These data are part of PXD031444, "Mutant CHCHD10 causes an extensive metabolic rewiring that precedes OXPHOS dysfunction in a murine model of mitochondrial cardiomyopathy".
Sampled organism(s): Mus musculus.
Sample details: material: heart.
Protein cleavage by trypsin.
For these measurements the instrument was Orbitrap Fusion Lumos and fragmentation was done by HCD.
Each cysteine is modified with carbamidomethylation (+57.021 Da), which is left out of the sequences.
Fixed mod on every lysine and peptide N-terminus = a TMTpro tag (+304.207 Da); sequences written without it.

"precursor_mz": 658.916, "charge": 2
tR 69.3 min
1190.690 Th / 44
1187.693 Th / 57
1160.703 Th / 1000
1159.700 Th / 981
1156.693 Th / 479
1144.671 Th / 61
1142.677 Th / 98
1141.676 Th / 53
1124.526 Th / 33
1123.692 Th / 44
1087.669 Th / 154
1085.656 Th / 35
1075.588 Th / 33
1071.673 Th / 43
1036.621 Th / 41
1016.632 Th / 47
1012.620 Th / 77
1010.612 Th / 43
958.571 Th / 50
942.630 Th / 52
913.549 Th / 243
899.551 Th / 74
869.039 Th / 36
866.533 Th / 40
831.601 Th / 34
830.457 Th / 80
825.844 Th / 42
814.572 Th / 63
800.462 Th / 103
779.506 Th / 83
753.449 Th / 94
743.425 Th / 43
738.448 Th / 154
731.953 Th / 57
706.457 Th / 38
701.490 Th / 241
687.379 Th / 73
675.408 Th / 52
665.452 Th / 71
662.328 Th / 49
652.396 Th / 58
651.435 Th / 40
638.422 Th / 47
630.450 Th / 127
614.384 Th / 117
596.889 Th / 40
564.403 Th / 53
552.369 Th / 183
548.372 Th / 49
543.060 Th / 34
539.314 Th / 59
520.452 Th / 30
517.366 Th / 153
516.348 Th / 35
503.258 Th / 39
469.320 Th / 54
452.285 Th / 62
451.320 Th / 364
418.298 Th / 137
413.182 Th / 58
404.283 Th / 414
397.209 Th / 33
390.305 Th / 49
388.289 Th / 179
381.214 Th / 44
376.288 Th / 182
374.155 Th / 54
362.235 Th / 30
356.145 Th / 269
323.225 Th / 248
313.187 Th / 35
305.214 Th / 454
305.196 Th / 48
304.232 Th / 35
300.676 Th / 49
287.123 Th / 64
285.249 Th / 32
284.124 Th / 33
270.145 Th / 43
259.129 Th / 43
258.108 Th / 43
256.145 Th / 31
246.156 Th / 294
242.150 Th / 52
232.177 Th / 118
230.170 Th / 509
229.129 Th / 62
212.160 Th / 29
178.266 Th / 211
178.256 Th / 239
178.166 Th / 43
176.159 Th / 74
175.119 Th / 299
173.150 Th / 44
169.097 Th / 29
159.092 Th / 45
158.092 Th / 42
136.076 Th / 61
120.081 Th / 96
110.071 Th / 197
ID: VLLELAGAAR
Certainty: probable
PTMs: only the fixed ones
Chemical formula: C53[13C]7H106N14[15N]2O16
Matched intensity: 21%
Cleavages seen: 5 of 9
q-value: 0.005
Source protein: Arrestin domain-containing protein 2 (Arrdc2, Q9D668)
Location: 34-43
Measured neutral mass: 1315.817 Da
Order not shown by the fragments: E4-A8
Matched peaks: tag ion at 305.214, b1 at 404.283, y1 at 175.119, y2 at 246.156, y9 at 913.549, a1 at 376.288, b2 at 517.366, b3 at 630.450, y8 at 800.462, y7 at 687.379, y2-NH3 at 229.129, b8 at 1071.673, y1-NH3 at 158.092